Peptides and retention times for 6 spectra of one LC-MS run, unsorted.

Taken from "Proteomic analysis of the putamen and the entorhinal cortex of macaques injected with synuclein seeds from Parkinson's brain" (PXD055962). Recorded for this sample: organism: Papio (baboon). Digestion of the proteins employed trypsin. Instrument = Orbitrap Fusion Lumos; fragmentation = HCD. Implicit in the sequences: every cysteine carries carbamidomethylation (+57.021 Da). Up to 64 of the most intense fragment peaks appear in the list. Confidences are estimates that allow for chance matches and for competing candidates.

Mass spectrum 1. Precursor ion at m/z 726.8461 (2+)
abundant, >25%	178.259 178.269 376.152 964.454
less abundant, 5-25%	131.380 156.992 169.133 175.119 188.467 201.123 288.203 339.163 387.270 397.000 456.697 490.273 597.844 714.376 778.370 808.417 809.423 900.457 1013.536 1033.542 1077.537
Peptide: DLM[+15.9949]LWM[+15.9949]EDVIR
Reliability: confident
Ions assigned: 175.119 y1 | 201.123 a2 | 288.203 y2 | 376.152 b3 | 387.270 y3 | 714.376 y6-CH4SO | 778.370 y6 | 900.457 y7-CH4SO | 964.454 y7 | 1013.536 y8-CH4SO | 1077.537 y8
Retention time: 71.4 min

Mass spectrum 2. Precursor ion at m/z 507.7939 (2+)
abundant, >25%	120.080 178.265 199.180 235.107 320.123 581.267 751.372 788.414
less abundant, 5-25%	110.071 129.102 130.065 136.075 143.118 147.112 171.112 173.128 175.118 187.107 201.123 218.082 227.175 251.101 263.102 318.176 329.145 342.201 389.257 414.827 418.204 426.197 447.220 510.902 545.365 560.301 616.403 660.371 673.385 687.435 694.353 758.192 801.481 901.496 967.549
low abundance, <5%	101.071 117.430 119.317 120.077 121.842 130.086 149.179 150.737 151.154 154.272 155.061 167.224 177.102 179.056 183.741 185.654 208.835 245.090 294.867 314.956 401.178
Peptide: IIDLLENGK
Reliability: confident
Ions assigned: 129.102 y1-H2O | 130.086 y1-NH3 | 147.112 y1 | 187.107 y2-NH3 | 199.180 a2 | 227.175 b2 | 318.176 y3 | 342.201 b3 | 447.220 y4 | 560.301 y5 | 673.385 y6 | 788.414 y7 | 901.496 y8
Retention time: 50.0 min

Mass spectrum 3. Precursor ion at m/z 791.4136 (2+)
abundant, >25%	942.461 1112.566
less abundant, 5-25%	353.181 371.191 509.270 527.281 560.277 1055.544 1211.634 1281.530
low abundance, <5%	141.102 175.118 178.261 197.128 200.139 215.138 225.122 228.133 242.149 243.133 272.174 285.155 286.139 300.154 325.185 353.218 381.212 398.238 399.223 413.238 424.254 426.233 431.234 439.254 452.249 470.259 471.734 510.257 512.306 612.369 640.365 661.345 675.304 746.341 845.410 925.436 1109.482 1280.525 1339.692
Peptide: ELQVGIPVADEAGQR
Reliability: confident
Ions assigned: 175.118 y1 | 197.128 internal-PV | 200.139 internal-QV-CO | 215.138 a2 | 225.122 b2-H2O | 228.133 internal-QV | 242.149 internal-LQ | 243.133 b2 | 285.155 internal-QVG | 286.139 internal-VAD | 353.181 b3-H2O | 371.191 b3 | 398.238 internal-LQVG | 431.234 y4 | 452.249 b4-H2O | 470.259 b4 | 471.734 y9++ | 509.270 b5-H2O | 510.257 b5-NH3 | 527.281 b5 | 560.277 y5 | 612.369 a6 | 640.365 b6 | 661.345 y13-H2O++ | 675.304 y6 | 746.341 y7 | 845.410 y8 | 925.436 y9-NH3 | 942.461 y9 | 1055.544 y10 | 1112.566 y11 | 1211.634 y12 | 1339.692 y13
Retention time: 54.2 min

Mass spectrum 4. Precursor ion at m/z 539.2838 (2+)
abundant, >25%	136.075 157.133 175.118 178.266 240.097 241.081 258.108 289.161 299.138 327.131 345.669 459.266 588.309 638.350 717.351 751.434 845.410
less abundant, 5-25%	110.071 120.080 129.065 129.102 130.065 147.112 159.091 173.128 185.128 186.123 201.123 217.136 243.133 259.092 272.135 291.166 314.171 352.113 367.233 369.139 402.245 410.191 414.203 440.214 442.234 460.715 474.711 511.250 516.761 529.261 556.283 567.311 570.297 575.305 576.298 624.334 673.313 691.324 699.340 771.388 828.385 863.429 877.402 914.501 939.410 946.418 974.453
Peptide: YYIAASYVK
Reliability: confident
Ions assigned: 129.102 y1-H2O | 136.075 Imm-Y | 147.112 y1 | 299.138 a2 | 327.131 b2 | 440.214 b3 | 511.250 b4 | 567.311 y5 | 638.350 y6 | 751.434 y7 | 914.501 y8
Apparently also in the isolation window: AIEQSIEQEEGLNR (3+, m/z 539.27): 175.118 y1 | 185.128 b2 | 289.161 y2 | 314.171 b3 | 402.245 y3 | 459.266 y4 | 529.261 b5 | 588.309 y5 | 717.351 y6 | 771.388 b7 | 845.410 y7 | 974.453 y8
Retention time: 42.0 min

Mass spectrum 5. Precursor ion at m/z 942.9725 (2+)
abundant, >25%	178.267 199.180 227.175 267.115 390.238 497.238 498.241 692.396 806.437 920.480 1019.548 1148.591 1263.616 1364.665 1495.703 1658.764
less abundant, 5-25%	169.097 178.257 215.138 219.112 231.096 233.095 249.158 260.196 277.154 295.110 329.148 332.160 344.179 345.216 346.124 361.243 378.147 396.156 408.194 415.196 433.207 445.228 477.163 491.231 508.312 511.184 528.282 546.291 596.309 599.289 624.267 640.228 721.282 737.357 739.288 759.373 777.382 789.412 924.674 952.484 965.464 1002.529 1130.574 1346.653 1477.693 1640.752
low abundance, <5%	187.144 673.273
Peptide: ILYM[+15.9949]ADEINNPSFTIK
Reliability: probable
Ions assigned: 187.144 internal-TI-CO | 199.180 a2 | 215.138 internal-TI | 227.175 b2 | 249.158 internal-LY-CO | 260.196 y2 | 277.154 internal-LY | 332.160 internal-PSF | 361.243 y3 | 390.238 b3 | 433.207 internal-PSFT | 508.312 y4 | 546.291 internal-PSFTI | 692.396 y6 | 789.412 y7-NH3 | 806.437 y7 | 920.480 y8 | 965.464 b8 | 1477.693 y13-H2O | 1495.703 y13 | 1640.752 y14-H2O | 1658.764 y14
Retention time: 65.6 min

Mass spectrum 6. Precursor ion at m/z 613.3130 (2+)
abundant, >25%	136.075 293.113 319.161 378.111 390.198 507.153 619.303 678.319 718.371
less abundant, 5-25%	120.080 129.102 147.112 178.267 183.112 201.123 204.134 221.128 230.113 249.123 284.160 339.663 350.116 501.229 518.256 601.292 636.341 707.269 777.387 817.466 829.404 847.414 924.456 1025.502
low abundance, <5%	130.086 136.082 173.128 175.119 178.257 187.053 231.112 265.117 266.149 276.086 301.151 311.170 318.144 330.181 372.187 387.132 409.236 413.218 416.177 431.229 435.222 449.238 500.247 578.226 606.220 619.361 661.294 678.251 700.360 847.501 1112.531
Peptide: LSTFVPYQDR
Reliability: confident
Ions assigned: 120.080 Imm-F | 136.075 Imm-Y | 173.128 a2 | 175.119 y1 | 183.112 b2-H2O | 201.123 b2 | 284.160 b3-H2O | 339.663 y5++ | 431.229 b4-H2O | 435.222 internal-STFV | 449.238 b4 | 661.294 y5-NH3 | 678.319 y5 | 777.387 y6 | 924.456 y7 | 1025.502 y8 | 1112.531 y9
Retention time: 45.8 min